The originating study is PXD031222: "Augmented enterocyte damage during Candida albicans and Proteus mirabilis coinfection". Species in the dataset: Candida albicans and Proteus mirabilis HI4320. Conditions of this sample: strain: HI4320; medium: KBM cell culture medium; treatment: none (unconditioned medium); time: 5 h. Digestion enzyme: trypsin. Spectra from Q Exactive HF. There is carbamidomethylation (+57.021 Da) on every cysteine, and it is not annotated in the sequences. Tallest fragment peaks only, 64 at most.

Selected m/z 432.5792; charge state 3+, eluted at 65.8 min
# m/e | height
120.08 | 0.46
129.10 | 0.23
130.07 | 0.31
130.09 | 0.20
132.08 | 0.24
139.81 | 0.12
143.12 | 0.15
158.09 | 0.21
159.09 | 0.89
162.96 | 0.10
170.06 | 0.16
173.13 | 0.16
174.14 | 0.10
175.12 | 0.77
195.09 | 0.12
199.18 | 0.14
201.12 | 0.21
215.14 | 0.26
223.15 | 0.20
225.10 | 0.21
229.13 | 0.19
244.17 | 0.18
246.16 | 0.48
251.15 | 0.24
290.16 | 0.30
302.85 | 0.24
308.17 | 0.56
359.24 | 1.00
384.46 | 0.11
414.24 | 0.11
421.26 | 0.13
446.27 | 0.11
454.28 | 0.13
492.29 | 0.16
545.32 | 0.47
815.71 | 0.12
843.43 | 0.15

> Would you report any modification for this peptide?
No modifications to list.

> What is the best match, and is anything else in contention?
{"GIHLATGTWIAR": "99%"}

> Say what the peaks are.
  143.12 a2
  158.09 y1-NH3
  159.09 W immonium
  175.12 y1
  223.15 internal IH-CO
  229.13 y2-NH3
  246.16 y2
  251.15 internal IH
  290.16 b3-H2O
  308.17 b3
  359.24 y3
  421.26 b4
  492.29 b5
  545.32 y4

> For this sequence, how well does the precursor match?
Compared with the calculated m/z (432.5788), the error amounts to +0.9 ppm.

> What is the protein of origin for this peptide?
Glycosyl transferase (PMI3195, B4F151, Proteus mirabilis), residues 81 to 92.